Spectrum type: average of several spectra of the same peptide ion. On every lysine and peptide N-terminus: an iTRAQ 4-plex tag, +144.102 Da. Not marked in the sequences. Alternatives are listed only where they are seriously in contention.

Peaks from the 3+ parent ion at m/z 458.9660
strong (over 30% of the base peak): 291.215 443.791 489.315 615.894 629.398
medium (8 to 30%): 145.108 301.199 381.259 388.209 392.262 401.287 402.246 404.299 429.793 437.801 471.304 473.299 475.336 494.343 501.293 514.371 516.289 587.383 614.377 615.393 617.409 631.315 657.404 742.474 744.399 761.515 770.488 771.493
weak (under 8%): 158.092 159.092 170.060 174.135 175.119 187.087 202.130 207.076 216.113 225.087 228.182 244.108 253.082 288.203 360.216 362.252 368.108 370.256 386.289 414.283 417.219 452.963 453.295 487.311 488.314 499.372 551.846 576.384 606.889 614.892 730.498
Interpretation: GWLIKPTK
Confidence in the match: 99%
PTMs: only the fixed ones | Calculated monoisotopic mass: 1373.8760 Da | Matched intensity: 48% | Stretches of unproven order: none
Annotation: y3 489.315, y1 291.215, b5^2 443.791, y2 392.262, b3 501.293, y4^2 381.259, y6^2 494.343, a3 473.299, y5^2 437.801, b2 388.209, y7^2 587.383, cleaved tag 145.108, b4 614.377, y4 761.515, y3-18 471.304, b1 202.130, a2 360.216, precursor-17^3 453.295, KP internal 370.256, precursor-18^3 452.963, immonium W 159.092, a1 174.135, IK internal 386.289, LIK internal 499.372

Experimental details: Source species: Plasmodium falciparum. Tandem mass spectra were obtained by HCD.